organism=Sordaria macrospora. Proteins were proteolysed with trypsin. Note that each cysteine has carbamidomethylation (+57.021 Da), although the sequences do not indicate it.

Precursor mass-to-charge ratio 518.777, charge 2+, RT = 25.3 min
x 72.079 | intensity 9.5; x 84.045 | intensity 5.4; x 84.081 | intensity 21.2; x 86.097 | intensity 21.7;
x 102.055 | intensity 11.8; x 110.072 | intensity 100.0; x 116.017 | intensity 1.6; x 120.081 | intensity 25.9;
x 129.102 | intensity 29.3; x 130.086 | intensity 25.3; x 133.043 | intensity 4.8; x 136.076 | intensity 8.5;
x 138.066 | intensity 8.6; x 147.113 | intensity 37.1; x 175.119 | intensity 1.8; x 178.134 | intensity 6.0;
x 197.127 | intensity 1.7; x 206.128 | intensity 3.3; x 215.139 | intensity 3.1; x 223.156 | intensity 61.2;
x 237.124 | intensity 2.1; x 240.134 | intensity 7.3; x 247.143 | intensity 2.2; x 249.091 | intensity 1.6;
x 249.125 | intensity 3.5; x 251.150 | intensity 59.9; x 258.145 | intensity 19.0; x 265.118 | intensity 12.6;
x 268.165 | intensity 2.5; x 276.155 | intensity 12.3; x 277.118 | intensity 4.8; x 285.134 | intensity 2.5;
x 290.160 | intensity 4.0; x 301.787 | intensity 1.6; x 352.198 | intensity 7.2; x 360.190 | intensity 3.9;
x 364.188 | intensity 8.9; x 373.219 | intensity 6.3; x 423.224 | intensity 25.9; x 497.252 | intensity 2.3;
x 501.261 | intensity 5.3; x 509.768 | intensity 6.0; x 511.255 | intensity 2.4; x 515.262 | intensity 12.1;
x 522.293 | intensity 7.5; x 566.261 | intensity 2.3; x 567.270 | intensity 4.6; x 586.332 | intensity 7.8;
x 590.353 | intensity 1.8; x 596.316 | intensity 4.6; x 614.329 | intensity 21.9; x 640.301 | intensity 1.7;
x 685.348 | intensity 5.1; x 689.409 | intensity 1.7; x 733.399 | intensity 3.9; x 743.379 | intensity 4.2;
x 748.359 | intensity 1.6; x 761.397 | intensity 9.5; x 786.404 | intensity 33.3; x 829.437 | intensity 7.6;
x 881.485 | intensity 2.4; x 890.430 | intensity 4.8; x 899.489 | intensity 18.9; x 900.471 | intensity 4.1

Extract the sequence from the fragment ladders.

A neutral mass of 1035.539 Da follows from the precursor at m/z 518.777 with charge 2+.

Beginning at water plus a proton (19.018), read the y ions from the C-terminus:
y1 147.113: +128.095 = K
y2 276.155: +129.042 = E
y3 423.224: +147.069 = F
y4 522.293: +99.069 = V
y6 786.404: +264.111 = possibly T + Y
y7 899.489: +113.085 = L/I
What is left from the last y ion to MH+: 137.06 = H

The b series goes from the N-terminus, and its starting value is a proton (1.007):
b2 251.150: +250.143 = possibly H + L/I
b3 352.198: +101.048 = T
b4 515.262: +163.064 = Y
b5 614.329: +99.067 = V
b6 761.397: +147.068 = F
The last b ion falls 257.14 short of MH+ minus water, which corresponds to possibly E + K, or R + T

matched_peptide = HLTYVFEK; calculated_mass = 1035.539 Da. The ladders do not distinguish L from I.

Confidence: near certain, 99%
Peaks accounted for: {"72.079": "imm(V)", "84.045": "imm(E-H2O)", "84.081": "imm(K-NH3)", "86.097": "imm(L/I)", "102.055": "imm(E)", "110.072": "imm(H)", "120.081": "imm(F)", "129.102": "y1-H2O", "130.086": "y1-NH3", "136.076": "imm(Y)", "147.113": "y1", "197.127": "internal LT-H2O", "215.139": "internal LT", "223.156": "a2", "237.124": "internal TY-CO", "247.143": "internal VF", "249.125": "internal FE-CO", "251.150": "b2", "258.145": "y2-H2O", "265.118": "internal TY", "276.155": "y2", "277.118": "internal FE", "352.198": "b3", "364.188": "internal TYV", "423.224": "y3", "497.252": "b4-H2O", "509.768": "precursor-H2O^2+", "511.255": "internal TYVF", "515.262": "b4", "522.293": "y4", "586.332": "a5", "596.316": "b5-H2O", "614.329": "b5", "733.399": "a6", "761.397": "b6", "786.404": "y6", "899.489": "y7"}